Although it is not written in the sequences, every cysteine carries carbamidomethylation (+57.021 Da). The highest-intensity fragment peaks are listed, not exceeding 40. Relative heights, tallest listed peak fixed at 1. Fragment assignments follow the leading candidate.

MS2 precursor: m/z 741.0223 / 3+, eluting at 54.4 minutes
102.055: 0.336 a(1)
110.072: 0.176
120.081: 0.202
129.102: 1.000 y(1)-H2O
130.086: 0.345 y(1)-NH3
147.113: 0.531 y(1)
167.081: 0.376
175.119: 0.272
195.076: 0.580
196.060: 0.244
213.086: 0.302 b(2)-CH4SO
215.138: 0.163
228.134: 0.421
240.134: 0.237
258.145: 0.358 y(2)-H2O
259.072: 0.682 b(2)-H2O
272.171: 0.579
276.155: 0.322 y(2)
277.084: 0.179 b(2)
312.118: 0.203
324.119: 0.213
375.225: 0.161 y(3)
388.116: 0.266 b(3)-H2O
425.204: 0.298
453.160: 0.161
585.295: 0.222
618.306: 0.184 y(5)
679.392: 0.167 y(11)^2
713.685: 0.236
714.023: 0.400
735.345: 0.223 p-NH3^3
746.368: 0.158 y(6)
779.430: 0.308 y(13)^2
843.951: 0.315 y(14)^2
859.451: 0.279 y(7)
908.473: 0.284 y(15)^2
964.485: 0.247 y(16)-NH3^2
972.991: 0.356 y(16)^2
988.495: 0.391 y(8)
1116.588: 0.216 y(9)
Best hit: EM[+15.9949]EEEAEKLKELQNEVEK
Confidence: almost certain, 99%
Could also be: none close
Modified residues: oxidation on M2
Error: -0.8 ppm
Explained intensity: 60%
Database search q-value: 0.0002
Order not fixed by the main ion series: E1-M2, A6-E7, K8-L9, N14-E15

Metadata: Sample: Homo sapiens. Sample conditions: strain: VCaP; material: prostate cancer cell line. The digestion used trypsin. The instrument in this experiment was Q Exactive Plus; ions were fragmented by HCD.